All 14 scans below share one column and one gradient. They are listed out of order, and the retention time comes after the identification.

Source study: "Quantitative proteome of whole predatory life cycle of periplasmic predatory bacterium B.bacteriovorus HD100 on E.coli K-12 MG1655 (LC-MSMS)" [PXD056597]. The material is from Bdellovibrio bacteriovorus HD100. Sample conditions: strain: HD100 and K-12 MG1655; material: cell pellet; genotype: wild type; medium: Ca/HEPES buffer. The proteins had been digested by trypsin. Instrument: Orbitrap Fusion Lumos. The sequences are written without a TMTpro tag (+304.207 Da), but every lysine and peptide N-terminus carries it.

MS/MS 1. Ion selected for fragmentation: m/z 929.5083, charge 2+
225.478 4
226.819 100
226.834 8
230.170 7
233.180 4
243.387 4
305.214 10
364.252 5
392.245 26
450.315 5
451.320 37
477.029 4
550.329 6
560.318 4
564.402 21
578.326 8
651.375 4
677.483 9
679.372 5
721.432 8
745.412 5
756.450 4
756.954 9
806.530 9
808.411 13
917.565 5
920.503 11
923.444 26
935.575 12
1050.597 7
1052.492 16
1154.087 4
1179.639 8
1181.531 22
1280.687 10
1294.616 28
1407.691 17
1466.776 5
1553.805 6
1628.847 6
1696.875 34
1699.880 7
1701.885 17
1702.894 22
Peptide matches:
  SWTEDEELLK: almost certain
Labelled peaks: cleaved tag = 305.214, a1 = 364.252, b1 = 392.245, y1 = 451.320, a2 = 550.329, b2-H2O = 560.318, y2 = 564.402, b2 = 578.326, a3 = 651.375, y3 = 677.483, b3 = 679.372, y4 = 806.530, b4 = 808.411, y5-H2O = 917.565, prec-H2O++ = 920.503, b5 = 923.444, y5 = 935.575, y6 = 1050.597, b6 = 1052.492, y7 = 1179.639, b7 = 1181.531, y8 = 1280.687, b8 = 1294.616, b9 = 1407.691, y9 = 1466.776
RT (min): 73.9

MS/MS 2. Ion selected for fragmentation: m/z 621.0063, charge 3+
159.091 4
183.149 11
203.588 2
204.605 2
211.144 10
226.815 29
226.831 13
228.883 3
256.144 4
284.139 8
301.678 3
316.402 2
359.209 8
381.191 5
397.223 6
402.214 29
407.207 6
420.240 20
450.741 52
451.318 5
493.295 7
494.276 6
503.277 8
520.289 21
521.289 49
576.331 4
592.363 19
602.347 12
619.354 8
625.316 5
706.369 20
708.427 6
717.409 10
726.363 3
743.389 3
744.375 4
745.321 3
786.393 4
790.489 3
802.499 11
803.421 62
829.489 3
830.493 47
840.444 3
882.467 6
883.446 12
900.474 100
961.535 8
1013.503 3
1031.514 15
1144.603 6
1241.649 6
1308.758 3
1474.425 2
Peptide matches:
  DTVPLMPPWLMTR: almost certain
Labelled peaks: Imm-W = 159.091, int PL-CO = 183.149, int PL = 211.144, int PW-CO = 256.144, int PW = 284.139, int PPW = 381.191, int PWL = 397.223, y6++ = 402.214, y3 = 407.207, b1 = 420.240, y7++ = 450.741, a2 = 493.295, int PPWL = 494.276, b2-H2O = 503.277, y4 = 520.289, b2 = 521.289, a3 = 592.363, b3-H2O = 602.347, int PPWLM = 625.316, y5 = 706.369, b4 = 717.409, int PPWLMT = 726.363, y6-NH3 = 786.393, a5 = 802.499, y6 = 803.421, b5 = 830.493, y7-H2O = 882.467, y7-NH3 = 883.446, y7 = 900.474, b6 = 961.535, y8-H2O = 1013.503, y8 = 1031.514, y9 = 1144.603, y10 = 1241.649
RT (min): 90.4

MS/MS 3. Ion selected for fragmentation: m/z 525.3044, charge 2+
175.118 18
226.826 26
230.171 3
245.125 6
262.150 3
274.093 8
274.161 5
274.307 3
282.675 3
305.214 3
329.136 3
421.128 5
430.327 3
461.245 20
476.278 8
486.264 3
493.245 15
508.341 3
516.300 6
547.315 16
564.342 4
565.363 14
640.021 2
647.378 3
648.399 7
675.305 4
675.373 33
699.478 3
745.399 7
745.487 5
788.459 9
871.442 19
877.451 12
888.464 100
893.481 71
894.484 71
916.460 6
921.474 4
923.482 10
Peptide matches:
  GGGAQISR: almost certain
Labelled peaks: y1 = 175.118, y2-NH3 = 245.125, y2 = 262.150, cleaved tag = 305.214, b3 = 476.278, y4-NH3 = 486.264, prec-H2O++ = 516.300, b4 = 547.315, a5 = 647.378, b5 = 675.373, b6 = 788.459
RT (min): 26.6

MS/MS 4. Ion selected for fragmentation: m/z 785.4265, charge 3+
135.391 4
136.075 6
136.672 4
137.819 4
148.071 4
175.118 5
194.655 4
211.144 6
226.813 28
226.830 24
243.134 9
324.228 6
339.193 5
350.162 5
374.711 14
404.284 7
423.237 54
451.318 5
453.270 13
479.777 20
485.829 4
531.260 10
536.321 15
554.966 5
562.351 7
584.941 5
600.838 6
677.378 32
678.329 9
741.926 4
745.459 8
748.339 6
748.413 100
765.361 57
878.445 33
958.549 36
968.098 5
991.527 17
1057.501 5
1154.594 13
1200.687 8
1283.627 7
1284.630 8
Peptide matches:
  VSADAPLLEYLISFNQNR: almost certain
Labelled peaks: Imm-Y = 136.075, y1 = 175.118, int PL = 211.144, int LE = 243.134, int PLL = 324.228, b1 = 404.284, int PLLE = 453.270, y4 = 531.260, b3 = 562.351, b4 = 677.378, y5 = 678.329, y6-NH3 = 748.339, b5 = 748.413, y6 = 765.361, y7 = 878.445, b7 = 958.549, y8 = 991.527, y9 = 1154.594, b9 = 1200.687, y10 = 1283.627, y10 M+1 = 1284.630
RT (min): 93.9

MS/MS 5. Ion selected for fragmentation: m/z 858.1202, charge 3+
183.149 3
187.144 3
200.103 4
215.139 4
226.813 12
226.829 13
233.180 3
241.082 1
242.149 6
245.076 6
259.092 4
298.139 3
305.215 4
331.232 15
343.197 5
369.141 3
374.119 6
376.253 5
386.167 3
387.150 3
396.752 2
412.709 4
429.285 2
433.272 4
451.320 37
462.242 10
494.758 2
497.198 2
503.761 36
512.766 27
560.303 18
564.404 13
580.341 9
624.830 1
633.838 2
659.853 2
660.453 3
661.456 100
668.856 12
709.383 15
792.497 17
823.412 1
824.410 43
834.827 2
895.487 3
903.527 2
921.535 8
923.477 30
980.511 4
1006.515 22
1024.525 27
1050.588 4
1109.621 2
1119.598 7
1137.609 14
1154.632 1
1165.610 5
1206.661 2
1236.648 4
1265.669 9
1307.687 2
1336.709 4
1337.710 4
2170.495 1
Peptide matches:
  AGFEDVTLQAADEEMPLK: almost certain
Labelled peaks: int TL-CO = 187.144, int QA = 200.103, int TL = 215.139, int EE-H2O = 241.082, int LQ = 242.149, int ED = 245.076, int EE = 259.092, cleaved tag = 305.215, y3++ = 331.232, int TLQ = 343.197, int DEE = 374.119, b1 = 376.253, int QAAD = 386.167, int AADE = 387.150, y4++ = 396.752, b2 = 433.272, y1 = 451.320, y2 = 564.404, b3 = 580.341, y3 = 661.456, b4 = 709.383, y4 = 792.497, b5 = 824.410, a6 = 895.487, y5-H2O = 903.527, y5 = 921.535, b6 = 923.477, b7-H2O = 1006.515, b7 = 1024.525, y6 = 1050.588, a8 = 1109.621, b8-H2O = 1119.598, b8 = 1137.609, y7 = 1165.610, y8 = 1236.648, b9 = 1265.669, y9 = 1307.687, b10 = 1336.709, b10 M+1 = 1337.710
RT (min): 82.8

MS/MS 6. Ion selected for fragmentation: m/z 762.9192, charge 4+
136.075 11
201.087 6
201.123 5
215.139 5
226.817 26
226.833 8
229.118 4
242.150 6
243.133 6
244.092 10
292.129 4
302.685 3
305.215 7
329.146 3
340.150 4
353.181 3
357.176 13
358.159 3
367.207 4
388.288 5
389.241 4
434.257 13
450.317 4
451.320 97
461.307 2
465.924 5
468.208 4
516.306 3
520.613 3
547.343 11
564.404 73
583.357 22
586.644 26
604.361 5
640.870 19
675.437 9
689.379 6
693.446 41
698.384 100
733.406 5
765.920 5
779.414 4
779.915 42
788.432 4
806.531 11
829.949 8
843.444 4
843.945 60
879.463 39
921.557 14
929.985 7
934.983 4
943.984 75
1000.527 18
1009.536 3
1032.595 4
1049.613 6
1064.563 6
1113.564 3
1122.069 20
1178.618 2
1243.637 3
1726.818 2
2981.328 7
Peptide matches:
  ELGEKDDYQAELQDLEIK: almost certain
Labelled peaks: Imm-Y = 136.075, int AE = 201.087, int DL-CO = 201.123, int EL-CO = 215.139, int DL = 229.118, int LQ = 242.150, int EL = 243.133, int QD = 244.092, int YQ = 292.129, cleaved tag = 305.215, int QAE = 329.146, int DLE-H2O = 340.150, int LQD = 357.176, int DLE = 358.159, b1 = 434.257, y1 = 451.320, y6-H2O++ = 516.306, b2 = 547.343, y2 = 564.404, b5++ = 583.357, b3 = 604.361, b6++ = 640.870, y3-H2O = 675.437, b7-H2O++ = 689.379, y3 = 693.446, b7++ = 698.384, b4 = 733.406, b8++ = 779.915, y4 = 806.531, b9++ = 843.945, b10++ = 879.463, y5 = 921.557, b11-H2O++ = 934.983, b11++ = 943.984, b12++ = 1000.527, y6-NH3 = 1032.595, y6 = 1049.613, b13++ = 1064.563, b14-NH3++ = 1113.564, b14++ = 1122.069, b15++ = 1178.618
RT (min): 78.2

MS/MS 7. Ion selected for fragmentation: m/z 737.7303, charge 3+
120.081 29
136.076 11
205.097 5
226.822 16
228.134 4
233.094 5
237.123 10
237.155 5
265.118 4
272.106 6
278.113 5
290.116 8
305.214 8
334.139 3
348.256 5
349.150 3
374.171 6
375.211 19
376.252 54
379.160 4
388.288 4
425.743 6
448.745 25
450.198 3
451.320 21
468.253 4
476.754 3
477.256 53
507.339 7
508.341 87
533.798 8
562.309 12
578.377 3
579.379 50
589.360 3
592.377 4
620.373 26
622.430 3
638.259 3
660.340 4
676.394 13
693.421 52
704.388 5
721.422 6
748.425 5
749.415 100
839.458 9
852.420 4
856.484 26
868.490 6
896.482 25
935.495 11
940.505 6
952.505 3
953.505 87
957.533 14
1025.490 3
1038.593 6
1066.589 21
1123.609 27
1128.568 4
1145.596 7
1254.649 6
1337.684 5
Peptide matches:
  APFEFGLGMTYNAGK: almost certain
Labelled peaks: Imm-F = 120.081, Imm-Y = 136.076, int FG = 205.097, int GLG = 228.134, int MT = 233.094, int TY-CO = 237.123, int TY = 265.118, int GMT-H2O = 272.106, int YN = 278.113, int GMT = 290.116, cleaved tag = 305.214, int EFG = 334.139, a1 = 348.256, int YNA = 349.150, int PFE = 374.171, b1 = 376.252, int TYN = 379.160, int TYNA = 450.198, y1 = 451.320, y2 = 508.341, y3 = 579.379, a3 = 592.377, b3 = 620.373, y4-NH3 = 676.394, y4 = 693.421, a4 = 721.422, b4 = 749.415, y5-NH3 = 839.458, y5 = 856.484, a5 = 868.490, b5 = 896.482, b6-H2O = 935.495, y6-NH3 = 940.505, b6 = 953.505, y6 = 957.533, a7 = 1038.593, b7 = 1066.589, b8 = 1123.609, y8-NH3 = 1128.568, y8 = 1145.596, b9 = 1254.649, b10-H2O = 1337.684
RT (min): 85.8

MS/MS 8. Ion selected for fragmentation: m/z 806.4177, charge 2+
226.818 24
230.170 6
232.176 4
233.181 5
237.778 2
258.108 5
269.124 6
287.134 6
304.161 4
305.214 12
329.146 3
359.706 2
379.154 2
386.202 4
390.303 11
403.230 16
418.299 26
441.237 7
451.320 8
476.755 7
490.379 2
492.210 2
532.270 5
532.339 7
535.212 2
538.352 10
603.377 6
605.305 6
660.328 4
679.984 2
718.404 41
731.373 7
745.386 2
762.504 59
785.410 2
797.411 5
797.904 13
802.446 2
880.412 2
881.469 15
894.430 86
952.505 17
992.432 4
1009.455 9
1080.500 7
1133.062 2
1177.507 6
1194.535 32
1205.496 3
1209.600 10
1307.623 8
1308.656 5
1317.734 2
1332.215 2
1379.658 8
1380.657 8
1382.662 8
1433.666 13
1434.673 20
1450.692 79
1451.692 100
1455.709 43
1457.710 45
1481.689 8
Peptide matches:
  LNADYAQEVER: almost certain
Labelled peaks: y2-NH3 = 287.134, y2 = 304.161, cleaved tag = 305.214, int AQE = 329.146, y3-NH3 = 386.202, a1 = 390.303, y3 = 403.230, b1 = 418.299, int YAQE = 492.210, y4 = 532.270, b2 = 532.339, b3 = 603.377, y5 = 660.328, b4 = 718.404, y6 = 731.373, prec-H2O++ = 797.411, prec-NH3++ = 797.904, b5 = 881.469, y7 = 894.430, b6 = 952.505, y8-NH3 = 992.432, y8 = 1009.455, y9 = 1080.500, y10-NH3 = 1177.507, y10 = 1194.535, b8 = 1209.600
RT (min): 54.6

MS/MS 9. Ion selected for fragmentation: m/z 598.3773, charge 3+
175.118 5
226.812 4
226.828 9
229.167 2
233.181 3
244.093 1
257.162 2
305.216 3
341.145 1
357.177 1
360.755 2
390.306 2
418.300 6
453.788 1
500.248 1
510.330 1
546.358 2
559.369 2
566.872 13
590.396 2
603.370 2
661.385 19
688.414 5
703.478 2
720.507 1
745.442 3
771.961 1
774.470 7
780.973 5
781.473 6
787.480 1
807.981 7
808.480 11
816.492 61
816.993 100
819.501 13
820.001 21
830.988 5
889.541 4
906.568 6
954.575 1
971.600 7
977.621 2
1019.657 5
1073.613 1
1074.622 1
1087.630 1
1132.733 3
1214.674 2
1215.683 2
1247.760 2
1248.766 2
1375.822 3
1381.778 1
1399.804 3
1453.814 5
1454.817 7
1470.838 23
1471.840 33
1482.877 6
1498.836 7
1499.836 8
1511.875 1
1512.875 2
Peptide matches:
  LQDIIGELKR: almost certain
Labelled peaks: y1 = 175.118, cleaved tag = 305.216, y3++ = 360.755, a1 = 390.306, b1 = 418.300, y5++ = 453.788, y6++ = 510.330, b2 = 546.358, y7++ = 566.872, y2-NH3 = 590.396, b3 = 661.385, y9++ = 688.414, y3-NH3 = 703.478, y3 = 720.507, b4 = 774.470, y5-NH3 = 889.541, y5 = 906.568, y6 = 1019.657, b7 = 1073.613, b7 M+1 = 1074.622, y7 = 1132.733, y8 = 1247.760, y8 M+1 = 1248.766, y9 = 1375.822
RT (min): 84.2

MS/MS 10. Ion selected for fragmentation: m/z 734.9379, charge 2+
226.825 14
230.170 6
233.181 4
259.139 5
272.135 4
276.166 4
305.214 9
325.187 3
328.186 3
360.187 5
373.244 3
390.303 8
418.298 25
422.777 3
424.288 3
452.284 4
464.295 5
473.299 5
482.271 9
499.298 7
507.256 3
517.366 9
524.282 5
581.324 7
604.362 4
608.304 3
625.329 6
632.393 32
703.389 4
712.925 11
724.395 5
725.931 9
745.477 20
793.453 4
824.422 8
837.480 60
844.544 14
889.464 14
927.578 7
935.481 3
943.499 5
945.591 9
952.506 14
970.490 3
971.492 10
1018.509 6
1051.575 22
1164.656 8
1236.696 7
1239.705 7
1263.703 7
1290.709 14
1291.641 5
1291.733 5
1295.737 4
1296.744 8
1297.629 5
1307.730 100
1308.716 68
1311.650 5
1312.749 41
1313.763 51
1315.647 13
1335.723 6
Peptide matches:
  LVDIVTFTTR: almost certain
Labelled peaks: y2-NH3 = 259.139, y2 = 276.166, cleaved tag = 305.214, int VDI = 328.186, y3-NH3 = 360.187, a1 = 390.303, b1 = 418.298, y4-NH3 = 507.256, b2 = 517.366, y4 = 524.282, y5-NH3 = 608.304, y5 = 625.329, b3 = 632.393, y6 = 724.395, prec-H2O++ = 725.931, b4 = 745.477, y7 = 837.480, b5 = 844.544, b6-H2O = 927.578, y8-NH3 = 935.481, b6 = 945.591, y8 = 952.506, y9 = 1051.575
Looks chimeric with: FEWGFPLNR [z=2] - y4 = 499.298, b2 = 581.324, y6 = 703.389, b4 = 824.422, y7 = 889.464, b5 = 971.492, y8 = 1018.509
RT (min): 85.5

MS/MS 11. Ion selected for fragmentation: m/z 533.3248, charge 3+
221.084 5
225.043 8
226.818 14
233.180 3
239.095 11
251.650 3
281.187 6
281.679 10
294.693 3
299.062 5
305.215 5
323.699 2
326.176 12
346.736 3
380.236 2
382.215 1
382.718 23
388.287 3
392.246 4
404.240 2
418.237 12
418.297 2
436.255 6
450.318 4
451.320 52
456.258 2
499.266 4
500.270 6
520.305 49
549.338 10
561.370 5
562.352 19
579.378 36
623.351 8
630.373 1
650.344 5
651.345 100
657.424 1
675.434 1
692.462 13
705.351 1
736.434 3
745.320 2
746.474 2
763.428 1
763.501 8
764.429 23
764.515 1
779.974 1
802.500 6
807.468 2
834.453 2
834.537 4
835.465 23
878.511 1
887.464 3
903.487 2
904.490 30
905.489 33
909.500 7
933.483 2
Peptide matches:
  SQMLAALQK: almost certain
Labelled peaks: y2-NH3++ = 281.679, cleaved tag = 305.215, y3++ = 346.736, b1 = 392.246, y1 = 451.320, b2 = 520.305, y2-H2O = 561.370, y2-NH3 = 562.352, y2 = 579.378, a3 = 623.351, b3 = 651.345, y3-NH3 = 675.434, y3 = 692.462, a4 = 736.434, y4-NH3 = 746.474, y4 = 763.501, b4 = 764.429, a5 = 807.468, y5 = 834.537, b5 = 835.465
RT (min): 70.5

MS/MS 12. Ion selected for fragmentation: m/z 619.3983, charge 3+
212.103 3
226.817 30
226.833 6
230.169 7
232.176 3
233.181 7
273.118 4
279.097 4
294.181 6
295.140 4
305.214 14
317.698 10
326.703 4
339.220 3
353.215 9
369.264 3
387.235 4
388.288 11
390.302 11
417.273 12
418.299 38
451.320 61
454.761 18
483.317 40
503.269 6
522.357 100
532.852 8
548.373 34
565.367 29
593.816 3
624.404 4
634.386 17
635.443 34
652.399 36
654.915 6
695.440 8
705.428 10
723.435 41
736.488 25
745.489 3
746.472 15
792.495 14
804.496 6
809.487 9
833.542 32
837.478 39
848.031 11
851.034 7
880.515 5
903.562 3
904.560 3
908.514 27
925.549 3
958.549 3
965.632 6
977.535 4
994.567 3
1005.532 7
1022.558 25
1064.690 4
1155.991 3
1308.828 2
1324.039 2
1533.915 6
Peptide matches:
  KIDVPFPK: almost certain
Labelled peaks: cleaved tag = 305.214, b1++ = 369.264, y1 = 451.320, b3++ = 483.317, b4++ = 532.852, y2 = 548.373, b6++ = 654.915, y3 = 695.440, y4 = 792.495, b3 = 965.632, b4 = 1064.690, b6 = 1308.828
Looks chimeric with: IFSANANPTLAK [z=3] - y2 = 522.357, b2 = 565.367, y3 = 635.443, b3 = 652.399, b4 = 723.435, y4 = 736.488, y5 = 833.542, b5 = 837.478, b6 = 908.514, b7 = 1022.558
RT (min): 71.1

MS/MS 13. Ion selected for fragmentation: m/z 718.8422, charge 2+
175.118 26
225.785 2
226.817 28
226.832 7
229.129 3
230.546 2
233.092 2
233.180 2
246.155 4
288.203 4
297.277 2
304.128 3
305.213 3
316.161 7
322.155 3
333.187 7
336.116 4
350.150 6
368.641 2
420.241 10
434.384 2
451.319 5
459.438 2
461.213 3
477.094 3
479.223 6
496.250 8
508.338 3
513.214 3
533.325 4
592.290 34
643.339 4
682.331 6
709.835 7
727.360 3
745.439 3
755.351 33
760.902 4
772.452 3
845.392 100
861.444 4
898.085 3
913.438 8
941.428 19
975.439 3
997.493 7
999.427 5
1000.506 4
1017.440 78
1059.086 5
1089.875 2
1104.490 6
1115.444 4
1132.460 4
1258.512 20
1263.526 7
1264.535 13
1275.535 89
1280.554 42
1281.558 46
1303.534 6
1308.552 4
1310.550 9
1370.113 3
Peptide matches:
  DGDYWYSAR: almost certain
Labelled peaks: y1 = 175.118, y2-NH3 = 229.129, y2 = 246.155, cleaved tag = 305.213, y3-NH3 = 316.161, int YW-CO = 322.155, y3 = 333.187, int GDY = 336.116, int YW = 350.150, b1 = 420.241, y4-NH3 = 479.223, y4 = 496.250, int YWY = 513.214, b3 = 592.290, y5 = 682.331, prec-H2O++ = 709.835, a4 = 727.360, b4 = 755.351, y6 = 845.392, a5 = 913.438, b5 = 941.428, y8-H2O = 999.427, y8 = 1017.440, b6 = 1104.490
RT (min): 55.3

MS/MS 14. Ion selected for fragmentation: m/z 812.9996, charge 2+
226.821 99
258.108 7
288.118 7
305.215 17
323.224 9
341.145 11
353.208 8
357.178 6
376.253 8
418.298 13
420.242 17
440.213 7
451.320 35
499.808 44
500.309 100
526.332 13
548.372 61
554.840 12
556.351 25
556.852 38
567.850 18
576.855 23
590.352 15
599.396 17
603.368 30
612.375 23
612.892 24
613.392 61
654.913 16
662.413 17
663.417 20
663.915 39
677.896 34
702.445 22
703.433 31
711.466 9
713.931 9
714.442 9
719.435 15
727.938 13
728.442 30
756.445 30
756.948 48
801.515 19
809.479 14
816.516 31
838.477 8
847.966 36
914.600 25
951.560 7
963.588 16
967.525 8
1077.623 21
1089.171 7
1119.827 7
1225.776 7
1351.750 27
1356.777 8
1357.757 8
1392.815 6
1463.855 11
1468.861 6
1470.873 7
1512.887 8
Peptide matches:
  DLGLIFNPK: almost certain
Labelled peaks: cleaved tag = 305.215, b1 = 420.242, y1 = 451.320, y2 = 548.372, b3 = 590.352, y3 = 662.413, b4 = 703.433, y4 = 809.479, b5 = 816.516, b6 = 963.588, b7 = 1077.623
RT (min): 84.2